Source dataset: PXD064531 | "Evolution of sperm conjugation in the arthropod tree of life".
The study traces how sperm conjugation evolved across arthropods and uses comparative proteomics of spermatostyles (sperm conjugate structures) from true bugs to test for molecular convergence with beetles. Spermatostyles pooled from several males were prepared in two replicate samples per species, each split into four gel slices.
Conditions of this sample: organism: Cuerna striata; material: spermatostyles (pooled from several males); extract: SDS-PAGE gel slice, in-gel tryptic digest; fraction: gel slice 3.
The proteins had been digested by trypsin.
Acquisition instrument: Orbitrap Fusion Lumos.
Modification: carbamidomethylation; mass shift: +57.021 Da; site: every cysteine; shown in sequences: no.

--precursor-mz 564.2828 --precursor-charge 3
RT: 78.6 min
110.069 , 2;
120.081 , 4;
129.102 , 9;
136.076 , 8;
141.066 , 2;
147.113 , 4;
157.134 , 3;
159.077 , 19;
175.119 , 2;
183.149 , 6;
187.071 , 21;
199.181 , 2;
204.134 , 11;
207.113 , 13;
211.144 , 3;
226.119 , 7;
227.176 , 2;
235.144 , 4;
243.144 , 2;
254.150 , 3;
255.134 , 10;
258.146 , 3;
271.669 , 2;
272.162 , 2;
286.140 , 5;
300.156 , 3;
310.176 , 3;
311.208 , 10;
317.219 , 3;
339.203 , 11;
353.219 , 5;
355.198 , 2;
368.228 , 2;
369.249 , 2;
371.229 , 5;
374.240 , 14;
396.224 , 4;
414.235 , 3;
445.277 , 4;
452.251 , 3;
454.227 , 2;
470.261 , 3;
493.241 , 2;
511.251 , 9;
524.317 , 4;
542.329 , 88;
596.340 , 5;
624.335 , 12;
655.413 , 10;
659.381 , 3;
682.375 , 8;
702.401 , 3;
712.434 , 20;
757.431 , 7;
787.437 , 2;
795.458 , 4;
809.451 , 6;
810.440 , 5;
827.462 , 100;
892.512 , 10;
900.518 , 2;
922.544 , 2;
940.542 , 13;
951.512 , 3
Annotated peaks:
110.069: immonium H
120.081: immonium F
136.076: immonium Y
175.119: y(1)
235.144: a(2)
757.431: y(6)
951.512: y(8)
ID: YVGSGFEGHPLWVSR
Confidence: 60%
Next best: something else, probability 40%
Measured neutral mass: 1689.827 Da